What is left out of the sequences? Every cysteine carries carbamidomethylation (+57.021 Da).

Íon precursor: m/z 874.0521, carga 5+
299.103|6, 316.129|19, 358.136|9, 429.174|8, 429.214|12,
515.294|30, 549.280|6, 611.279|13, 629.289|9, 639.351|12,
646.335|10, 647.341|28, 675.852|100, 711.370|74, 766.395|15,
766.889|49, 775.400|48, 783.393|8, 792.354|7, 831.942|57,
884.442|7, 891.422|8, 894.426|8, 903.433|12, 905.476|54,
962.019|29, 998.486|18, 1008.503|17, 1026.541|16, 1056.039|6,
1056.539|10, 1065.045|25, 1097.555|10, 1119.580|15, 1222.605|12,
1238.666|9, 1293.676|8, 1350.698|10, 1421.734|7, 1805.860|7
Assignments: 515.294: y4; 646.335: y5 +M; 783.393: y6 +H; 884.442: y7 +T; 998.486: y8 +N; 1097.555: y9 +V; 549.280: y9^2; 1293.676: y11 +PV; 647.341: y11^2; 1350.698: y12 +G; 675.852: y12^2; 1421.734: y13 +A; 711.370: y13^2; 775.400: y14^2 +Q; 831.942: y15^2 +L; 905.476: y16^2 +F; 962.019: y17^2 +L; 1026.541: y18^2 +E; 1119.580: y19^2 +W; 358.136: b3 +NQD; 429.174: b4 +A; 629.289: b6 +TV; 792.354: b7 +Y; 891.422: b8 +V; 1805.860: b17; 903.433: b17^2; 1008.503: b19^2 +PL; 1065.045: b20^2 +L; 1222.605: b22^2 +WE; 766.395: y14-18^2; 766.889: y14-17^2; 611.279: b6-18; 894.426: b17-18^2; 1056.039: b20-18^2; 1056.539: b20-17^2; 316.129: internal-WE; 429.214: internal-LWE; 639.351: internal-PLLWE
Candidate: NQDATVYVGGLDEKVSEPLLWELFLQAGPVVNTHMPKDR, probability 0.99
Modifications: none | Chemical formula: C196H305N51O60S | Calculated monoisotopic mass: 4365.2104 Da | Precursor mass error: +3.1 ppm | Share of listed intensity explained: 98% | Bonds covered: 22 of 38 | Protein: Splicing factor 3B subunit 4 (SF3B4, Q15427) | Organism: Homo sapiens | Neutral mass: 4365.224 Da

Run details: Organism: Homo sapiens. Recorded for this sample: strain: HEK293T; material: cells; treatment: MAGED2 R446C bait; genotype: MAGED2 R446C. For digestion, trypsin was used. Fragmentation mode: HCD.